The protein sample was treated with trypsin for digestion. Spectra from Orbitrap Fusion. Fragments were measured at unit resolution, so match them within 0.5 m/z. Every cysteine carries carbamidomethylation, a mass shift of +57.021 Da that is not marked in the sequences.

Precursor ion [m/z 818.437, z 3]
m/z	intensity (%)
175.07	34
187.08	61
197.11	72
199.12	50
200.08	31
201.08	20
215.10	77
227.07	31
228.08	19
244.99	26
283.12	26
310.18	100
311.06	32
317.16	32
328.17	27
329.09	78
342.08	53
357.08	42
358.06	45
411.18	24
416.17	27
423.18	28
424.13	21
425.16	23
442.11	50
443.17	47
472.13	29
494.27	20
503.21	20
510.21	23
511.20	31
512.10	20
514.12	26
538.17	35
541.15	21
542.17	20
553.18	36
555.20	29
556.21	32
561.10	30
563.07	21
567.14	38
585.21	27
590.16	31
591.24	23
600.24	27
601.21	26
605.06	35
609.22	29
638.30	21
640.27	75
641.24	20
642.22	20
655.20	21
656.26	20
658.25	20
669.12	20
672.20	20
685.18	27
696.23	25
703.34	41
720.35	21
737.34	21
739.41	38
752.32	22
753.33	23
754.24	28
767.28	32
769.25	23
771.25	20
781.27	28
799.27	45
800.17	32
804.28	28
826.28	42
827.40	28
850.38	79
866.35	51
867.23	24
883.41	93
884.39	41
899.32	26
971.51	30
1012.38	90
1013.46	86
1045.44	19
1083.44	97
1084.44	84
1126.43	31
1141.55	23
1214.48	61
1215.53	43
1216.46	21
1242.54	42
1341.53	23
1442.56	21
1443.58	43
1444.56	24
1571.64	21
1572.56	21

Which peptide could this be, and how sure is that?
1. ITLLDVNLEDLMAEGSVSHVVAK, 99%

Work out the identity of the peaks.
1083.44,y11+
883.41,y9+
1012.38,y10+
1084.44,y11+ isotope
215.10,b2+
640.27,y6+
187.08,a2+
1214.48,y12+
1215.53,y12+ isotope
826.28,y8+
884.39,y9+ isotope
739.41,y7+
553.18,y5+
538.17,b5-H2O+
317.16,y3+
556.21,b5+
1126.43,b10+
423.18,b4-H2O+
827.40,y8+ isotope
416.17,y4+
328.17,b3+
600.24,y17+++
769.25,b7+
752.32,b7-NH3+
655.20,b6+ or y13-H2O++
1571.64,y15+
1572.56,y15+ isotope
1442.56,y14+
641.24,y6+ isotope

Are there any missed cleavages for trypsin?
There are none.

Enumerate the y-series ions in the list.
y3, y4, y5, y6, y7, y8, y9, y10, y11, y12, y14, y15 and y17.